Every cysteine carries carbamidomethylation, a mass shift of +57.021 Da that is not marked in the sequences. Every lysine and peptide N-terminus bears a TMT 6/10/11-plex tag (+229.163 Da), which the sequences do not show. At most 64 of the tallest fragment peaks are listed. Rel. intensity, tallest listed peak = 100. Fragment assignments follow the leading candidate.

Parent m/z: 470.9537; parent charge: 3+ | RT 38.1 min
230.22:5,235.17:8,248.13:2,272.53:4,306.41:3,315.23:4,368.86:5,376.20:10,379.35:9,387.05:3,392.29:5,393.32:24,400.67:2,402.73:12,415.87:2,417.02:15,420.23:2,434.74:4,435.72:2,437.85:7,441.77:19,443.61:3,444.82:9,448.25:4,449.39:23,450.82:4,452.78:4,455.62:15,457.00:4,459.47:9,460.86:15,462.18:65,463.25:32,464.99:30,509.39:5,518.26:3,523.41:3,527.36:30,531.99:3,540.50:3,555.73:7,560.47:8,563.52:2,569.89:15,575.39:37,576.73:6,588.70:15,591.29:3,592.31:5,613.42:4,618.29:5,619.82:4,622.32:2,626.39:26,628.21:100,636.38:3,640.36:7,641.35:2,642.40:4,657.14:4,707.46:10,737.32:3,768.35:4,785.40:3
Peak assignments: 527.36: b3-NH3+; 464.99: prec-H2O+++; 626.39: y3+; 393.32: b5++; 376.20: y1+; 785.40: b5+
Proposed peptide: RASIQYSK
Assignment confidence: confident
Modifications: only the fixed ones; Calculated mass: 1409.8396 Da; Mass error: -0.3 ppm; Explained intensity: 18%; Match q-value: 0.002; Order not fixed by the main ion series: R1-Q5, Y6-S7

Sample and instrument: Derived from Homo sapiens. Experimental condition: material: bronchoalveolar lavage fluid supernatant; mixed groups: active TB pretreatment and end of treatment in one TMT set; extract: albumin and IgG depleted, C18 StageTip fractionated peptides; fraction: fraction 7. Enzyme used for proteolysis: trypsin. Instrument = Orbitrap Fusion Lumos; fragmentation = CID. The fragment scans are low resolution (about ±0.5 m/z).